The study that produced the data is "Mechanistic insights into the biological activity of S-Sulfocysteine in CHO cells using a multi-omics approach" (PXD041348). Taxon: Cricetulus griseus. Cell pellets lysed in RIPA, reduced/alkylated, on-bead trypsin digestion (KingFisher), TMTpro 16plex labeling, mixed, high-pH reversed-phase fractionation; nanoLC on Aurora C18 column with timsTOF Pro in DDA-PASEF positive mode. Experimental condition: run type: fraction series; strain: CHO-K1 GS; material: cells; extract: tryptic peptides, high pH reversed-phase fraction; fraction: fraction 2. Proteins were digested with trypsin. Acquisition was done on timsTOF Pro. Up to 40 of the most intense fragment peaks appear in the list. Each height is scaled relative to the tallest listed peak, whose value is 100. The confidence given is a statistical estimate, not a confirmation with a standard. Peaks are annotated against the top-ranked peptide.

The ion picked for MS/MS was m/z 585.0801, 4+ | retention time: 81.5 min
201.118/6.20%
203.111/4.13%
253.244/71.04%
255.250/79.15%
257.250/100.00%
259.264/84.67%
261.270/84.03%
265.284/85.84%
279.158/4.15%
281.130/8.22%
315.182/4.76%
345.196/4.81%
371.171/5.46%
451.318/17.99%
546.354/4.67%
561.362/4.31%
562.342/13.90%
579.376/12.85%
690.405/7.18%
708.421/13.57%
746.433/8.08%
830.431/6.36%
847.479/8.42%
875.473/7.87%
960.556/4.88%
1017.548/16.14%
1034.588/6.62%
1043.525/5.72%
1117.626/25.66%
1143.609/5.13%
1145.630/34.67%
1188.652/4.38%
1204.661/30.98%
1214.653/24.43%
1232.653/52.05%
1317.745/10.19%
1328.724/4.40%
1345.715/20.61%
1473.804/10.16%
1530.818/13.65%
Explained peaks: 451.318 y1, 562.342 y2-NH3, 579.376 y2, 690.405 y3-H2O, 708.421 y3, 830.431 b4-NH3, 847.479 y5-NH3, 960.556 b5, 1017.548 b6, 1117.626 a7, 1145.630 b7, 1204.661 a8, 1214.653 b8-H2O, 1232.653 b8, 1317.745 a9, 1328.724 b9-NH3, 1345.715 b9, 1473.804 b10, 1530.818 b11
Candidate: [TMTpro]-QREELGQSLQGVEQK[TMTpro], probability 99%
Mods: a TMTpro tag on the N-terminus and a TMTpro tag on K15
Calculated mass: 2336.2945 Da
Mass error: -1.4 ppm
Explained intensity: 36%
Cleavages seen: 10 of 14
Organism: Cricetulus griseus